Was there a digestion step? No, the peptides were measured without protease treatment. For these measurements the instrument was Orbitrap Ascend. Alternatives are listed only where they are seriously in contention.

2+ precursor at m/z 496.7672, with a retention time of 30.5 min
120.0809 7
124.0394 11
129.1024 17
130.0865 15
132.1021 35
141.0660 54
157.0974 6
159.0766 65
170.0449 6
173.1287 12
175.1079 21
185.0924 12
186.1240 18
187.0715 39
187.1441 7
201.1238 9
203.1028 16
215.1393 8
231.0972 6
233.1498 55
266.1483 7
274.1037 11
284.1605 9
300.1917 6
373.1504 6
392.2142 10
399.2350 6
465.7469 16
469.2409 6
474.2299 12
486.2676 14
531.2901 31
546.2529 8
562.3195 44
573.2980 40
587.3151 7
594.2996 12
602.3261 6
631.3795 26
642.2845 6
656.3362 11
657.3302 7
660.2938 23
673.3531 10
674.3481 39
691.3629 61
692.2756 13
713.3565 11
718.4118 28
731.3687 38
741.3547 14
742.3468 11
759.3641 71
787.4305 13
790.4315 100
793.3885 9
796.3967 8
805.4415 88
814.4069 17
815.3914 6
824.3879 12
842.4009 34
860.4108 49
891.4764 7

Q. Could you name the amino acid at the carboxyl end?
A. K, that is, lysine.

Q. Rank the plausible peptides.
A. TTVEGIGSTK (firm)

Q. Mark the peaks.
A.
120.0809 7 ?
124.0394 11 ?
129.1024 17 y1-H2O
130.0865 15 y1-NH3
132.1021 35 ?
141.0660 54 ?
157.0974 6 ?
159.0766 65 ?
170.0449 6 ?
173.1287 12 ?
175.1079 21 a2
185.0924 12 b2-H2O
186.1240 18 ?
187.0715 39 ?
187.1441 7 ?
201.1238 9 ?
203.1028 16 b2
215.1393 8 ?
231.0972 6 ?
233.1498 55 ?
266.1483 7 ?
274.1037 11 ?
284.1605 9 b3-H2O
300.1917 6 ?
373.1504 6 ?
392.2142 10 y4
399.2350 6 ?
465.7469 16 ?
469.2409 6 ?
474.2299 12 ?
486.2676 14 ?
531.2901 31 ?
546.2529 8 ?
562.3195 44 y6
573.2980 40 ?
587.3151 7 ?
594.2996 12 ?
602.3261 6 ?
631.3795 26 ?
642.2845 6 ?
656.3362 11 ?
657.3302 7 ?
660.2938 23 ?
673.3531 10 y7-H2O
674.3481 39 ?
691.3629 61 y7
692.2756 13 ?
713.3565 11 ?
718.4118 28 ?
731.3687 38 ?
741.3547 14 ?
742.3468 11 ?
759.3641 71 ?
787.4305 13 ?
790.4315 100 y8
793.3885 9 ?
796.3967 8 ?
805.4415 88 ?
814.4069 17 ?
815.3914 6 ?
824.3879 12 ?
842.4009 34 ?
860.4108 49 ?
891.4764 7 y9
Probably co-isolated: GESSGKNVTL, charge 2, m/z 496.26; its peaks: 132.1021: y1 | 187.0715: b2 | 233.1498: y2 | 274.1037: b3 | 546.2529: b6 | 631.3795: y6 | 660.2938: b7 | 718.4118: y7 | 759.3641: b8 | 805.4415: y8 | 860.4108: b9